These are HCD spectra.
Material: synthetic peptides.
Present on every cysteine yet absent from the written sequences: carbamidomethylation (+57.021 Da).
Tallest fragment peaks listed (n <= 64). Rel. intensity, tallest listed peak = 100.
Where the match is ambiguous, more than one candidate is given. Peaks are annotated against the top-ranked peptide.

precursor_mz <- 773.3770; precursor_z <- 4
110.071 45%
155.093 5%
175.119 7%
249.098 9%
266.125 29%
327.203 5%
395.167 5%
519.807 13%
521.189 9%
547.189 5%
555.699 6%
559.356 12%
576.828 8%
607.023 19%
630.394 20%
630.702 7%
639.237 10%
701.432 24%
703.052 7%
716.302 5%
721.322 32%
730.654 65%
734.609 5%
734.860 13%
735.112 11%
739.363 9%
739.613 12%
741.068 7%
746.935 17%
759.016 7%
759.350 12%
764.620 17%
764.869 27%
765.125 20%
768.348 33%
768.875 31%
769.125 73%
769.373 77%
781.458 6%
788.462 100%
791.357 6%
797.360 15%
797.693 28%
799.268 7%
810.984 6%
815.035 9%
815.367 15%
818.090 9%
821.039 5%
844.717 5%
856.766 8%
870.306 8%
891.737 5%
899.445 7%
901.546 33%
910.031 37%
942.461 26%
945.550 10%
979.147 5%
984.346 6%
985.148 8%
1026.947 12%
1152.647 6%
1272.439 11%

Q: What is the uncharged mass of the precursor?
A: Neutral mass = 4 × (m/z − 1.00728) = 3089.479 Da.

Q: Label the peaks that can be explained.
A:
y8	788.462
precursor-17^4+ isotope	769.373
precursor-17^4+	769.125
b21^3+	730.654
Imm-H	110.071
y19^2+	910.031
b22^3+	768.348
y9	901.546
precursor-18^4+	768.875
b2	266.125
b23^3+ isotope	797.693
y28^3+	942.461
y7	701.432
y6	630.394
y19^3+	607.023
y16^2+	746.935
b23^3+	797.360
y10^2+	519.807
b20^2+	1026.947
y5	559.356
b11	1272.439
b5	639.237
y20^2+	945.550
y25^3+	818.090
b9^2+	521.189
b2-17	249.098
b7	870.306
y29^3+	985.148
y12^2+	576.828
y20^3+	630.702
y23^3+	741.068
b6	799.268
y1	175.119
y27^3+	899.445
y22^3+	703.052
y17^2+	810.984
y12	1152.647
b8	984.346
b25^3+	844.717
b3	395.167
internal PTK	327.203
b24^3+	821.039

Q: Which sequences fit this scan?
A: HQEEDCANGCAPTKGAVLGGHLSAASALLR, probability 0.99

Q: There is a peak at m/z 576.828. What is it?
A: The annotation at m/z 576.828 is y12^2+, which stands for the last 12 residues (GGHLSAASALLR), charge 2+.

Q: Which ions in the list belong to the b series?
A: b2, b3, b5, b6, b7, b8, b9, b11, b20, b21, b22, b23, b24 and b25.

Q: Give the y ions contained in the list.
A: y1, y5, y6, y7, y8, y9, y10, y12, y16, y17, y19, y20, y22, y23, y25, y27, y28 and y29.

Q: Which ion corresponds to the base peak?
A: Peak at m/z 788.462, assigned y8: the last 8 residues (SAASALLR), charge 1+.